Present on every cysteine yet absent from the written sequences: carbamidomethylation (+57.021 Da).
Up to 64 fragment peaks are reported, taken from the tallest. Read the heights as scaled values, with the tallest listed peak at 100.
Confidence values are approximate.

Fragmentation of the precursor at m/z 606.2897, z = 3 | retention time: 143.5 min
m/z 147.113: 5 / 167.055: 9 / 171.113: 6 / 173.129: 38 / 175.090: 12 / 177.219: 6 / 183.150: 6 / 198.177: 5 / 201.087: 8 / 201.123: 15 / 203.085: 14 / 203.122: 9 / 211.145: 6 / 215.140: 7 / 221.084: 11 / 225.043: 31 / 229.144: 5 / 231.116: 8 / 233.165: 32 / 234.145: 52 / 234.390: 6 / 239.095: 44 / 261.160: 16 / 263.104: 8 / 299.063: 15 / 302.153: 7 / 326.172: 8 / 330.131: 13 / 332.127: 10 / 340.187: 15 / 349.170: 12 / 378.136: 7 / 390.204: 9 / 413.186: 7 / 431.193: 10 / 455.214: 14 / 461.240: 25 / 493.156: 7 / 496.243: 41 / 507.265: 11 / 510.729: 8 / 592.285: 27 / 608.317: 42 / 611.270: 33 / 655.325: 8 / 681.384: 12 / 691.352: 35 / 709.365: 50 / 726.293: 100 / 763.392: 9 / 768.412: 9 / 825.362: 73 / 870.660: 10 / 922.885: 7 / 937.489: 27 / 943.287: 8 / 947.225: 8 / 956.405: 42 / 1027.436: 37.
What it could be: {"FLEAMVVAMVDDFDSK": "very high"}
Calculated mass: 1815.8423 Da; Error: +2.7 ppm; From protein: HD family phosphohydrolase (B9G79_03785, A0A1Z3N5L0); Protein positions: 267-282; Protein's organism: Bdellovibrio bacteriovorus; Precursor neutral mass: 1815.847 Da; Order taken from the database: F1-L2
Annotated peaks: 147.113 is y1+; 171.113 is internal VA; 175.090 is y3++; 201.087 is internal EA; 203.085 is internal AM; 203.122 is internal MV-CO; 231.116 is internal MV; 233.165 is a2+; 234.145 is y2+; 261.160 is b2+; 263.104 is internal DF; 302.153 is internal AMV; 330.131 is internal VDD; 332.127 is internal EAM; 349.170 is y3+; 390.204 is b3+; 413.186 is y7++; 431.193 is internal EAMV; 461.240 is b4+; 493.156 is internal DDFD; 496.243 is y4+; 592.285 is b5+; 611.270 is y5+; 691.352 is b6+; 726.293 is y6+; 825.362 is y7+; 956.405 is y8+; 1027.436 is y9+

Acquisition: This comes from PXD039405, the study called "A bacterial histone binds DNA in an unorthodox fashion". Recorded for this sample: organism: Bdellovibrio bacteriovorus; material: cells; extract: whole cell extract; method: Q Exactive, HCD, 120 min gradient. For digestion, trypsin was used. Fragmentation type: HCD.